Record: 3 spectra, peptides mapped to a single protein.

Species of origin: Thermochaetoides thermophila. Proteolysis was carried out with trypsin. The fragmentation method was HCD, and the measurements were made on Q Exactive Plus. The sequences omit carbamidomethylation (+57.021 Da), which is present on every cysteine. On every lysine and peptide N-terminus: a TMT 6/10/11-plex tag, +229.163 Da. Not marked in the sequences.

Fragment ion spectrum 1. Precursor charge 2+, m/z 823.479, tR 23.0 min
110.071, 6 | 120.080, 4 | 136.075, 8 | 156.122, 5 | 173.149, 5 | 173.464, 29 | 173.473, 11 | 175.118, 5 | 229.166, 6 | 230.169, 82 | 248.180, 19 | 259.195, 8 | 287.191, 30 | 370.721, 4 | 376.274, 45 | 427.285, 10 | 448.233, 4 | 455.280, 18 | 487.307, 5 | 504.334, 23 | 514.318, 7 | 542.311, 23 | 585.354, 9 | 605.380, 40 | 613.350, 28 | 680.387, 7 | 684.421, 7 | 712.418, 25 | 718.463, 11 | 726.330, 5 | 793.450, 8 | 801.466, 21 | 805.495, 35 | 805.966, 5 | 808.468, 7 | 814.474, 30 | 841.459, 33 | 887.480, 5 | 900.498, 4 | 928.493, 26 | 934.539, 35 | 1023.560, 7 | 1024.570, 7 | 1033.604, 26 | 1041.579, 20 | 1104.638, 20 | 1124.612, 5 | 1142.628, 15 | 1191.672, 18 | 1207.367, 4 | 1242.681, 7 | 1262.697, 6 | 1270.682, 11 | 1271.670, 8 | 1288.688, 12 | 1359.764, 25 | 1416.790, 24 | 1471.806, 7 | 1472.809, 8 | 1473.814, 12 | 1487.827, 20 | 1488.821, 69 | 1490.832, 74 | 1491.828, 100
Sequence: GPASAVESLTQK (prob. 0.99)
Peak labels:
230.169: tag ion
259.195: a(1)
287.191: b(1)
376.274: y(1)
427.285: a(3)
455.280: b(3)
487.307: y(2)-NH3
504.334: y(2)
514.318: a(4)
542.311: b(4)
585.354: a(5)
605.380: y(3)
613.350: b(5)
680.387: y(11)^2
684.421: a(6)
712.418: b(6)
718.463: y(4)
805.495: y(5)
814.474: prec-H2O^2
841.459: b(7)
900.498: a(8)
928.493: b(8)
934.539: y(6)
1023.560: b(9)-H2O
1024.570: b(9)-H2O+i
1033.604: y(7)
1041.579: b(9)
1104.638: y(8)
1124.612: b(10)-H2O
1142.628: b(10)
1191.672: y(9)
1242.681: a(11)
1270.682: b(11)
1359.764: y(11)

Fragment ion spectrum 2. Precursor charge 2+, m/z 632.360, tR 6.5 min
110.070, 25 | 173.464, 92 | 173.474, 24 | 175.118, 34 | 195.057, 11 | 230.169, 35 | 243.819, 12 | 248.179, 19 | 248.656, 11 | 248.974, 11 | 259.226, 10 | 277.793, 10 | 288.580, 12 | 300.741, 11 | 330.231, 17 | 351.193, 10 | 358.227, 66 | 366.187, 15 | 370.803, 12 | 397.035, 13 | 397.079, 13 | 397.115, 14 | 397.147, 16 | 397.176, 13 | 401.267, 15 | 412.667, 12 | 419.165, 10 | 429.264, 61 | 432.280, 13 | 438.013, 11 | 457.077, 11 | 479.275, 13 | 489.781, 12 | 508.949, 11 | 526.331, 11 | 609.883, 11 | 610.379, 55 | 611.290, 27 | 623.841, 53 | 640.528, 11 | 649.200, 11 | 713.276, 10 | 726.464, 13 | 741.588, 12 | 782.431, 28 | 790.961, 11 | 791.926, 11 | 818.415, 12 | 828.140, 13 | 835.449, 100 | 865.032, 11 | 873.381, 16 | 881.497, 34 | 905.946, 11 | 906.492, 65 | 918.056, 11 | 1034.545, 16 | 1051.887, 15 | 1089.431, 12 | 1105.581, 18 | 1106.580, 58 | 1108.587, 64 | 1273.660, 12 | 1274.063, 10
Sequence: QAPGGAAVHAR (prob. 0.95)
Peak labels:
110.070: H immonium
175.118: y(1)
230.169: tag ion
330.231: a(1)
358.227: b(1)
366.187: y(3)-NH3
401.267: a(2)
429.264: b(2)
623.841: prec-NH3^2
782.431: b(7)
818.415: y(9)-NH3
835.449: y(9)
881.497: b(8)
906.492: y(10)

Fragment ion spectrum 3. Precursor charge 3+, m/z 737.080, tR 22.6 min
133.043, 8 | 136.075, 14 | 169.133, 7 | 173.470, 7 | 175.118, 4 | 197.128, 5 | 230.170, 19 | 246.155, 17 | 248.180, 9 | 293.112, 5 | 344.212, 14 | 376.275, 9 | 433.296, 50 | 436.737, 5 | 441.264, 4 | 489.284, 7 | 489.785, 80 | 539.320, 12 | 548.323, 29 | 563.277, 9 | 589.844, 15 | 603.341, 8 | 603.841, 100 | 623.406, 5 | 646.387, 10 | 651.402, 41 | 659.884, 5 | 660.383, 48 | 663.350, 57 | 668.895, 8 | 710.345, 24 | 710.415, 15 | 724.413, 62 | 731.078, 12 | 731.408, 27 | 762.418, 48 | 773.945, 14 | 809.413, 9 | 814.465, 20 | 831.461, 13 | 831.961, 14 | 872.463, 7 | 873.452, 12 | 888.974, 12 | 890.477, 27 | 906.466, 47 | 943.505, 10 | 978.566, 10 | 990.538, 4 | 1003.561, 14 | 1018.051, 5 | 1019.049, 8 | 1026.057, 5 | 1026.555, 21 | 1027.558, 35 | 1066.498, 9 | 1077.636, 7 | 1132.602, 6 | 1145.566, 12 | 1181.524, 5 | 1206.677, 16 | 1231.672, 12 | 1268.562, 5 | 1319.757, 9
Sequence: EKFDVEIQVDDGK (prob. 0.98)
Peak labels:
230.170: tag ion
376.275: y(1)
433.296: y(2)
436.737: y(6)-H2O^2
489.785: b(4)^2
539.320: b(5)^2
548.323: y(3)
603.841: b(6)^2
660.383: b(7)^2
663.350: y(4)
724.413: b(8)^2
731.078: prec-H2O^3
731.408: prec-NH3^3
762.418: y(5)
773.945: b(9)^2
831.461: b(10)^2
831.961: b(10)^2+i
872.463: y(6)-H2O
873.452: y(6)-NH3
888.974: b(11)^2
890.477: y(6)
978.566: b(4)
1003.561: y(7)
1077.636: b(5)
1132.602: y(8)
1206.677: b(6)
1231.672: y(9)
1319.757: b(7)
Probable second peptide in the scan: NPPIYESDCPVFTTDAR [z=3] - y(1) 175.118, y(2) 246.155, b(2) 441.264, y(5) 563.277, b(4) 651.402, y(6) 710.345, y(7) 809.413, b(5) 814.465, y(8) 906.466, b(6) 943.505, y(9) 1066.498, b(8) 1145.566, y(10) 1181.524, y(11) 1268.562

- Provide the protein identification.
  Putative SCP160 protein (CTHT_0044100, G0S906, Chaetomium thermophilum).

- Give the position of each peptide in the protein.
  QAPGGAAVHAR (463-473), GPASAVESLTQK (673-684), EKFDVEIQVDDGK (728-740).

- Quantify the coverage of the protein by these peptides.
  3% of the sequence (36 out of 1279 residues).